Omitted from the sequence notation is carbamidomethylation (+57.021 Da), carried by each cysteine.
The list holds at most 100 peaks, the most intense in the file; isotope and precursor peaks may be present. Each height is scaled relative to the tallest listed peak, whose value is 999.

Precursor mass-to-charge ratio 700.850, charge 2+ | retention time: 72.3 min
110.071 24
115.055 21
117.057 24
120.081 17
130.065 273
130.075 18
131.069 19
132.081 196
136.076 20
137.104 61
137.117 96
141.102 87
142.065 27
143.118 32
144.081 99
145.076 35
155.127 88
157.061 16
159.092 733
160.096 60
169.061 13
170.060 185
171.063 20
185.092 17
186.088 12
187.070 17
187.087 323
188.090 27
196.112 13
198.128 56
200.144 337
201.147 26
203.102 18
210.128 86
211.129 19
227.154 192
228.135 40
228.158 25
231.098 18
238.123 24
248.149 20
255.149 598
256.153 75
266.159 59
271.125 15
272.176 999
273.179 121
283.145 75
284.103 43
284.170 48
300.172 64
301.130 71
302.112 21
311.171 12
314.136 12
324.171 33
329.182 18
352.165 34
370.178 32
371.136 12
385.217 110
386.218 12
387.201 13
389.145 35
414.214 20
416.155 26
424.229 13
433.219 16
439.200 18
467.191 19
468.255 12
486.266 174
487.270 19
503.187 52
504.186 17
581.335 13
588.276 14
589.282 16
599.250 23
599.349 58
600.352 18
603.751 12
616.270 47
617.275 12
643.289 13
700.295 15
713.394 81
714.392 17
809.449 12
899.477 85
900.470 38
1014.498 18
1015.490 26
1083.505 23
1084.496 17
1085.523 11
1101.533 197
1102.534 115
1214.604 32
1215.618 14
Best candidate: WISDWNLTTEK[+8.0142], probability 99%
Theoretical neutral mass: 1399.6863 Da | Share of listed intensity explained: 50% | Bonds covered: 10 of 10 | Protein match: Eukaryotic translation initiation factor 3 subunit M (EIF3M, Q7L2H7) | Residues the ladder does not order: none
Fragment ions:
- y1, 155.127
- y2, 284.170
- y3, 385.217
- y4, 486.266
- y5, 599.349
- y6, 713.394
- y7, 899.477
- y8, 1014.498
- y9, 1101.533
- y10, 1214.604
- b2, 300.172
- b3, 387.201
- y1-H2O, 137.117
- y2-H2O, 266.159
- y4-H2O, 468.255
- y5-H2O, 581.335
- a2, 272.176
- int. TT-H2O, 185.092
- int. TT, 203.102
- int. NL, 228.135
- int. TE, 231.098
- int. WN, 301.130
- int. DW, 302.112
- int. NLT-H2O, 311.171
- int. NLT, 329.182
- int. SDW-H2O, 371.136
- int. SDW, 389.145
- int. WNL, 414.214
- int. DWN, 416.155
- int. SDWN, 503.187
- W immonium, 159.092
- W immonium 13C, 160.096
- a2 13C, 273.179
- y3 13C, 386.218
- y4 13C, 487.270
- int. SDWN 13C, 504.186
- y5 13C, 600.352
- y6 13C, 714.392
- y9 13C, 1102.534

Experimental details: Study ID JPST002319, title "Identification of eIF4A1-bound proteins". The sample originates from Homo sapiens. The study identifies proteins bound to the translation initiation factor eIF4A1 in HEK293 cells. Lysates from unlabelled naive cells and heavy-labelled cells expressing SBP-tagged eIF4A1 were subjected to streptavidin pulldown and pooled for a single SILAC LC-MS/MS analysis. Conditions of this sample: strain: HEK293; material: cells; extract: streptavidin pulldown; silac mix: light naive cells vs heavy SBP-tagged eIF4A1-expressing cells. Protease: trypsin. Tandem mass spectra were obtained on Q Exactive.